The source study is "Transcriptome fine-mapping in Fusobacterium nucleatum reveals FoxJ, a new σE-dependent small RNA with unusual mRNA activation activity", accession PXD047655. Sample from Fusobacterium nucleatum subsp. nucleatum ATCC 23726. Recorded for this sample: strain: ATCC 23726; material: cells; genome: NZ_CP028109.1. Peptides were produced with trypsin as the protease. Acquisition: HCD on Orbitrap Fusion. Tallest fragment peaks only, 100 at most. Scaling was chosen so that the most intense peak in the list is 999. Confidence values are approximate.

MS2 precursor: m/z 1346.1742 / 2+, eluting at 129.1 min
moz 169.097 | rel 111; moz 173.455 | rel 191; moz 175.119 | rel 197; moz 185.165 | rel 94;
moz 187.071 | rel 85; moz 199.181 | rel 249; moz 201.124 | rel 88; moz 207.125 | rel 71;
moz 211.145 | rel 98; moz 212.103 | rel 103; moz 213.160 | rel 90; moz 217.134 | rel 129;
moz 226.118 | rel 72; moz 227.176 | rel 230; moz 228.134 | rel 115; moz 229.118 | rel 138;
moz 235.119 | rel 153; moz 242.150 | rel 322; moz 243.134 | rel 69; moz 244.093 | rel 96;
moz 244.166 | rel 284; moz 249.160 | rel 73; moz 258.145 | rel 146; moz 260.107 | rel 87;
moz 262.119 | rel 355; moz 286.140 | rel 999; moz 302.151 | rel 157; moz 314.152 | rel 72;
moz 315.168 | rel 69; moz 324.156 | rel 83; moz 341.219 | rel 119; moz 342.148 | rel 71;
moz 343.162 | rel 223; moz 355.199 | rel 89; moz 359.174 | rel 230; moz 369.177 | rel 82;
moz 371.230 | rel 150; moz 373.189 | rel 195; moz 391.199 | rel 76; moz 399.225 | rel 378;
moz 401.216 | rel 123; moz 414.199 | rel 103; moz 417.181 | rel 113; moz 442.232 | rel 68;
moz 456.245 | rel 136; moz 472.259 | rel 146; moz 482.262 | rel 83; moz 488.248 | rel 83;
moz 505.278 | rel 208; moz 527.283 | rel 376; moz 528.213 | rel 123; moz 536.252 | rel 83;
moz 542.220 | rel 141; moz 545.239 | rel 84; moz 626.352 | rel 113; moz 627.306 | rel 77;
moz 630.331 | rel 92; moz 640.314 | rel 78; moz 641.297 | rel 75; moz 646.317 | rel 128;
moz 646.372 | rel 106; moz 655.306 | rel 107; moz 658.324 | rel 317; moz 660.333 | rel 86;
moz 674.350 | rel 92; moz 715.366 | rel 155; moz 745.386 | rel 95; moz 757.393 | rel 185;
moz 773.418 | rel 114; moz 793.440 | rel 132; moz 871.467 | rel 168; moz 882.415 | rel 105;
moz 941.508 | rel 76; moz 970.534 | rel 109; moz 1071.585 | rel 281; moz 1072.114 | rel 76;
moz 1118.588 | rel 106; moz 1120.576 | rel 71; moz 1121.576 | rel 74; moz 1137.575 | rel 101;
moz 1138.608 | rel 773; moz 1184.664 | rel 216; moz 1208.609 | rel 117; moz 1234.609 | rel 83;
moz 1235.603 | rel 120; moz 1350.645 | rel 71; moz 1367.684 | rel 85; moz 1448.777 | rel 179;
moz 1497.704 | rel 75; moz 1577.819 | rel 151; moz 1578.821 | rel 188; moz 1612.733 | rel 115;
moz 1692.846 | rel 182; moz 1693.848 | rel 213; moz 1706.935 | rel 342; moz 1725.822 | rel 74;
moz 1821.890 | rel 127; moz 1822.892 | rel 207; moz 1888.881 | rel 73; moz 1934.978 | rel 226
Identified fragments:
286.140  b3
399.225  b4
527.283  b5
658.324  b6
244.166  y2
1071.585  y10
1934.978  y17
343.162  internal PSGT
1184.664  y11
1693.848  y15 isotope
1822.892  y16 isotope
373.189  internal IQM
1578.821  y14 isotope
757.393  b7
1692.846  y15
1448.777  y13
871.467  y8
715.366  y7
1577.819  y14
371.230  a4
472.259  internal VIQM
258.145  a3
456.245  y4-H2O
1821.890  y16
341.219  internal VIQ
970.534  y9
630.331  a6
355.199  y3-H2O
187.071  b2
640.314  b6-H2O
641.297  b6-NH3
Peptide matches:
- ADVIQMVLEDETYLTVRPSGTEPK	90%
Molecular formula: C117H191N29O41S | Monoisotopic mass: 2690.3473 Da | Mass error: -5.0 ppm | Explained intensity: 42% | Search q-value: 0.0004 | Protein match: Phosphoglucomutase/phosphomannomutase, alpha/beta/alpha domain II (pgm, D5RAG9) | Location: 524-547 | Protein's organism: Fusobacterium nucleatum | Stretches of unproven order: A1-D2, T12-Y13, P18-E22, P23-K24
Likely co-fragmented peptide: FNPAPFGAYLDFDNFEVVSASPER (2+, m/z 1345.14): y1 175.119, b2 262.119, b3 359.174, y3 401.216, y4 488.248, y6 646.317, y7 745.386, y11 1234.609